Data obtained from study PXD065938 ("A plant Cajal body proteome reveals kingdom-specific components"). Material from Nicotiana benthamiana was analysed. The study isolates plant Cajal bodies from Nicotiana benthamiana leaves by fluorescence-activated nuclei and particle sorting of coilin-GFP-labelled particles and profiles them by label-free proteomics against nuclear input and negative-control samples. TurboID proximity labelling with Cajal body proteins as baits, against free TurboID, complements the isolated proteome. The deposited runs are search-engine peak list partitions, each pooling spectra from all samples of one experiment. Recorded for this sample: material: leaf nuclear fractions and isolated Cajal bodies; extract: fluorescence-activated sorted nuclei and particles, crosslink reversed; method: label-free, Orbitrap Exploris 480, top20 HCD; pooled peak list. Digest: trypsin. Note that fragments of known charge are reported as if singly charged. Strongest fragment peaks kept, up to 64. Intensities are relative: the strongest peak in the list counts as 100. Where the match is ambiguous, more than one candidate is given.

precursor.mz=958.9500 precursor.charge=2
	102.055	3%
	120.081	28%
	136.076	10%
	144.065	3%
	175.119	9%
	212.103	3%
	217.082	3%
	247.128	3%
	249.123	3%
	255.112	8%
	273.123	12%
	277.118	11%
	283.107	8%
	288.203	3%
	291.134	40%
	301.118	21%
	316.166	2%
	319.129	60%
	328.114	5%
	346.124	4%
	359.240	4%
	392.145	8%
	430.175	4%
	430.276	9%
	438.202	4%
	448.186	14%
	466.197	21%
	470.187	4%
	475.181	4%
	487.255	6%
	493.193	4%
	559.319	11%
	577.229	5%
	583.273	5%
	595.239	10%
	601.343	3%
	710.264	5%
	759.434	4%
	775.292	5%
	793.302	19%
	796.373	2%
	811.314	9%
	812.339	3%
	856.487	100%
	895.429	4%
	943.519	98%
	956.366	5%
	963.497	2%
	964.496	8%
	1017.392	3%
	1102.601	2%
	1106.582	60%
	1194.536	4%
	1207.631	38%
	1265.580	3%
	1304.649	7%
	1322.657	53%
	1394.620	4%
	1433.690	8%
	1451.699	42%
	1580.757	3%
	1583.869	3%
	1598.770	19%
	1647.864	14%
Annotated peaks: 102.055 imm E; 136.076 imm Y; 212.103 b2; 247.128 y2; 470.187 b4; 583.273 b5; 1194.536 b11; 1265.580 b12; 1394.620 b13
Peptide: NPEEIPWAEAGAEYIVE, leaning